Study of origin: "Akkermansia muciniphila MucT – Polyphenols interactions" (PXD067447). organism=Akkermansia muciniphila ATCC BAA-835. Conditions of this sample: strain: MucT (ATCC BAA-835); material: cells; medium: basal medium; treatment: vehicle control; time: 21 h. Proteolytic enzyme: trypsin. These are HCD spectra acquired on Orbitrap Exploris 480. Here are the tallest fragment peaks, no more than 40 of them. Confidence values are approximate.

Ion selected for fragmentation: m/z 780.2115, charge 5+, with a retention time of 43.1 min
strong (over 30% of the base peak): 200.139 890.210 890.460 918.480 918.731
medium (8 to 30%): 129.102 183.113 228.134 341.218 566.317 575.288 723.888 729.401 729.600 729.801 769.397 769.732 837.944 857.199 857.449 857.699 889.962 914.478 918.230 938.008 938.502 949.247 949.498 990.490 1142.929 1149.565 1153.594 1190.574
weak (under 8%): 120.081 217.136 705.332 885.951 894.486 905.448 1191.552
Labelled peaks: 566.317 (y10^2) | 723.888 (y13^2 +TVD) | 837.944 (y15^2 +DL) | 894.486 (y16^2 +I) | 938.008 (y17^2 +S) | 1153.594 (y21^2) | 769.397 (y21^3) | 228.134 (b2 +NL) | 341.218 (b3 +I) | 200.139 (a2) | 120.081 (immonium F) | 769.732 (y21^3+i) | 938.502 (y17^2+i)
Peptide matches:
#1 NLIMNFQGLRFEKPGNYSIDLTVDGELASRVPFR: 60%
#2 another sequence or form: 40%
Observed mass: 3896.021 Da